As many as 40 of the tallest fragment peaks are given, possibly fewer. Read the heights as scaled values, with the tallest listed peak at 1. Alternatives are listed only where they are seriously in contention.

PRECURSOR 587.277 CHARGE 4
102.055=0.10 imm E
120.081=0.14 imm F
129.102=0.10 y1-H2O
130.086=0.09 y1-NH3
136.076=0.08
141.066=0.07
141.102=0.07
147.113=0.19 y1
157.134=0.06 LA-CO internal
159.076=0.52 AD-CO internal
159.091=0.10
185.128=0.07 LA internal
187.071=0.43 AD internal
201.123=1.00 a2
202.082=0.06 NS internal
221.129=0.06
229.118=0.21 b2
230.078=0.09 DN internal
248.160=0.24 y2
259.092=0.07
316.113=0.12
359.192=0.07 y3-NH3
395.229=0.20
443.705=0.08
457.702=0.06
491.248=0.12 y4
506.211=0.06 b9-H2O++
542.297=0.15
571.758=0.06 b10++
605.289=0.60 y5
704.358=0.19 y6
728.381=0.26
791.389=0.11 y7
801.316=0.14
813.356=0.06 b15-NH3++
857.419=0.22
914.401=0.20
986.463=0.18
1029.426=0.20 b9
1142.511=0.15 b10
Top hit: DLTDGHFENILADNSVNDQTK
Chance of being right: 90%
Close rivals: none
Formula: C98H152N28O39
Cleavages seen: 9 of 20
From protein: Serpin B5 (SERPINB5, P36952)
Position in protein: 138-158
Residues the ladder does not order: D1-L2, T3-N9, L11-N14, D18-Q19

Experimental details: The sample analysed here came from Homo sapiens. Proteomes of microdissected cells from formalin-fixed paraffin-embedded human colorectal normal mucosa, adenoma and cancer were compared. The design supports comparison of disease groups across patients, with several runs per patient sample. Recorded for this sample: material: colorectal tissue, microdissected cells (FFPE); clinical group: cancer. The protein sample was treated with trypsin for digestion. These are HCD spectra.